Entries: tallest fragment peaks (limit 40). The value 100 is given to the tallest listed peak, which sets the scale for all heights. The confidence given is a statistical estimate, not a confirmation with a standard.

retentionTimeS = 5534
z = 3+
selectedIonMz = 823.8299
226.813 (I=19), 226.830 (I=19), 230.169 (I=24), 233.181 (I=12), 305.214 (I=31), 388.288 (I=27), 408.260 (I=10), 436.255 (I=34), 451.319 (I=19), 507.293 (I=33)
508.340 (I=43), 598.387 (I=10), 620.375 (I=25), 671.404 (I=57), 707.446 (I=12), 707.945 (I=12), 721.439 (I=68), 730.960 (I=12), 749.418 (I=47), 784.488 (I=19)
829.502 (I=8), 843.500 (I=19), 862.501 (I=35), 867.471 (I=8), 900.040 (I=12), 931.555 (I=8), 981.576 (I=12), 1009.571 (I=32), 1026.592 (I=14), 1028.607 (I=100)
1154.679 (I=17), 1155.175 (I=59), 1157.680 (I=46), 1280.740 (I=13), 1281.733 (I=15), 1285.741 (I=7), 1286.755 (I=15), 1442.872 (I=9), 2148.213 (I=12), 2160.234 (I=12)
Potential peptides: {"(+304.21)-MALELFK(+304.21)PFIYGK(+304.21)": 0.99}
Modifications: a TMTpro tag on the N-terminus, a TMTpro tag on K7 and a TMTpro tag on K13
Elemental formula: C101[13C]21H192N18[15N]6O26S
Theoretical neutral mass: 2468.4687 Da
Share of listed intensity explained: 62%
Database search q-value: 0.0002
Order not fixed by the main ion series: none
Interpreted peaks:
305.214,whole tag
408.260,a1
436.255,b1
451.319,y1
507.293,b2
508.340,y2
620.375,b3
671.404,y3
721.439,b7++
730.960,y7++
749.418,b4
784.488,y4
843.500,b9++
862.501,b5
900.040,b10++
931.555,y5
981.576,b11++
1009.571,b6
1028.607,y6

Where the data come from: Enzymatic digestion was performed using trypsin. The measurements were made on Orbitrap Fusion Lumos.